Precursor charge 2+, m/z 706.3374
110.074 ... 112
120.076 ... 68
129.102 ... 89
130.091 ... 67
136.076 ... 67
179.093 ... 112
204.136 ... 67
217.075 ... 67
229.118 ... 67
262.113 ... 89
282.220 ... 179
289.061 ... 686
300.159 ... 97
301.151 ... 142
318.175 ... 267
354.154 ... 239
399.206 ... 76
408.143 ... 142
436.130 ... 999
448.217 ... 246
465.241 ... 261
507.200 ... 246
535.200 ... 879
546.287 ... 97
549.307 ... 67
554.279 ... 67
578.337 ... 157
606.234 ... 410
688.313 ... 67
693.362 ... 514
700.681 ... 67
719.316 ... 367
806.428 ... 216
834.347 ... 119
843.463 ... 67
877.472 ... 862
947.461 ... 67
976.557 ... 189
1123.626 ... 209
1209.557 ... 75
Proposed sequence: C(triox)HFVAIDIFNGK
Match probability: 70%
Also possible: C(triox)HFVALDIFNGK (20%)
The sequence fits with Ile and with Leu.
Neutral mass: 1410.660 Da
Identified fragments (top candidate): 110.07 imm. H, 129.10 y(1)-H2O, 204.14 y(2), 229.12 ID internal, 289.06 b(2), 301.15 y(3)-NH3, 318.18 y(3), 436.13 b(3), 448.22 y(4)-NH3, 465.24 y(4), 507.20 a(4), 535.20 b(4), 578.34 y(5), 606.23 b(5), 693.36 y(6), 719.32 b(6), 806.43 y(7), 834.35 b(7), 877.47 y(8), 976.56 y(9), 1123.63 y(10)

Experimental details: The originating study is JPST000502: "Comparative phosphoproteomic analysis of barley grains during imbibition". Conditions of this sample: organism: Hordeum vulgare; strain: Golden Promise; material: embryo; extract: phosphopeptide enrichment (HAMMOC, titania). The protease used was trypsin. The mass spectrometer was TripleTOF 5600.